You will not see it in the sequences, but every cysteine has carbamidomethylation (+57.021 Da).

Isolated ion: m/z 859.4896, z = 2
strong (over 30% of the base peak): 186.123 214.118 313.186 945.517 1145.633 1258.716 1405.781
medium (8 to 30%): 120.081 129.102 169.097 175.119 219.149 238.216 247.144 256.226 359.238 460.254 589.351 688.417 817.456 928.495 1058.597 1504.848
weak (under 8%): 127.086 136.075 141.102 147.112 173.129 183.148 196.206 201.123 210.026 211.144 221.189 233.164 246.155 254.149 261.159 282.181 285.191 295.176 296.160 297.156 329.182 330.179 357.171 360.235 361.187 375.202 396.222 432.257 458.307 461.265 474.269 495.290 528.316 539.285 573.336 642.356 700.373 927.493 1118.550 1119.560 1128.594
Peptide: NVVFISIQEVMVLAR - 0.99
Modifications: none
Precursor error: +2.9 ppm
Intensity explained: 85%
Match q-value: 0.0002
Observed mass: 1716.965 Da
Order not shown by the fragments: N1-V2
Peak annotations: y1 +R = 175.119 | y2 +A = 246.155 | y3 +L = 359.238 | y4 +V = 458.307 | y5 +M = 589.351 | y6 +V = 688.417 | y7 +E = 817.456 | y8 +Q = 945.517 | y9 +I = 1058.597 | y10 +S = 1145.633 | y11 +I = 1258.716 | y12 +F = 1405.781 | y13 +V = 1504.848 | b2 +NV = 214.118 | b3 +V = 313.186 | b4 +F = 460.254 | b5 +I = 573.336 | y8-NH3 = 928.495 | b3-H2O = 295.176 | b3-NH3 = 296.160 | b6-H2O = 642.356 | a2 = 186.123 | a3 = 285.191 | a4 = 432.257 | internal-IS-CO = 173.129 | internal-IS = 201.123 | internal-VF-CO = 219.149 | internal-FI-CO = 233.164 | internal-VF = 247.144 | internal-FI = 261.159 | internal-SIQ = 329.182 | imm. F = 120.081

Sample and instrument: The sample is from Dreissena polymorpha. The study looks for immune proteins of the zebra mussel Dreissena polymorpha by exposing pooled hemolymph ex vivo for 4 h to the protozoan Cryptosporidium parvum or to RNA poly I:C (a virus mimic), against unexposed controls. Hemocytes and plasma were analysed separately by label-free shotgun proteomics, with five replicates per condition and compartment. Digestion of the proteins employed trypsin. Spectra from Q Exactive HF.